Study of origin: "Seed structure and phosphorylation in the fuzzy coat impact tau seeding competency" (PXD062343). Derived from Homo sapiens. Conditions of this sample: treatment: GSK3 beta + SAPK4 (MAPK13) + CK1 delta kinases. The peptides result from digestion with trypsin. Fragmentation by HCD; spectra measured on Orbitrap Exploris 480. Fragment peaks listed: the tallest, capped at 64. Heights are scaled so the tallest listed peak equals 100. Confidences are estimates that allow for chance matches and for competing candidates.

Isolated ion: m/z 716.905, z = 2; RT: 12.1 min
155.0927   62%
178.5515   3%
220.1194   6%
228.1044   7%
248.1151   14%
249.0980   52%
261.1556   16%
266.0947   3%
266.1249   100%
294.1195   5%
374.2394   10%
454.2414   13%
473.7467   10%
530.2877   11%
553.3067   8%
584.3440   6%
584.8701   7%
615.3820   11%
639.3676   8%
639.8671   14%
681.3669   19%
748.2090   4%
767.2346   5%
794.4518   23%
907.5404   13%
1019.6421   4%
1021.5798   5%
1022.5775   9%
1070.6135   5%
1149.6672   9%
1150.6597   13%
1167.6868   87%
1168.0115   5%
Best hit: HQPGGGK(cam)VQIINK
Confidence in the match: 70%
Interpreted peaks:
b2-H2O+: 248.1151
b2-NH3+: 249.0980
y2+: 261.1556
b2+: 266.1249
y3+: 374.2394
internal PGGGK(cam): 454.2414
b9++: 473.7467
b10++: 530.2877
internal PGGGK(cam)V: 553.3067
y11++: 584.3440
y5+: 615.3820
y12-NH3++: 639.8671
y11-NH3+: 1150.6597
y11+: 1167.6868